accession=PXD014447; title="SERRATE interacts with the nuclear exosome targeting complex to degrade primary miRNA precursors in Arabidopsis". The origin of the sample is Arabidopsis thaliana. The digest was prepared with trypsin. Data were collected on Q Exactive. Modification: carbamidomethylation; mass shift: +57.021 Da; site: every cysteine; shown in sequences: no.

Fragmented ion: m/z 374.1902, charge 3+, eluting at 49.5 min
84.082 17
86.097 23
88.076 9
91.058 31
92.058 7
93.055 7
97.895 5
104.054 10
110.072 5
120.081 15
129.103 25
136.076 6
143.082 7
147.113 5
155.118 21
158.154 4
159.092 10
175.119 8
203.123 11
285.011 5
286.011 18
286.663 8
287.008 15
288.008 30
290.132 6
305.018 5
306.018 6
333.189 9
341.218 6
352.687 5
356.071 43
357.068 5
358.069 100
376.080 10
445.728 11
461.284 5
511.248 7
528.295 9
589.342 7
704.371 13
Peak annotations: immonium K-NH3 84.082, y6 704.371, a2 203.123, y7++ 445.728, immonium W 159.092, immonium M 104.054, y3 333.189, y1 175.119, y5-NH3++ 286.663, y8++ 511.248, y5 589.342, y4 461.284, y6++ 352.687
Interpretation: VMWDQKTGR
Certainty: 99%
Next best: nothing close
Modified residues: none | Elemental formula: C48H77N15O14S | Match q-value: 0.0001 | Order not shown by the fragments: T7-G8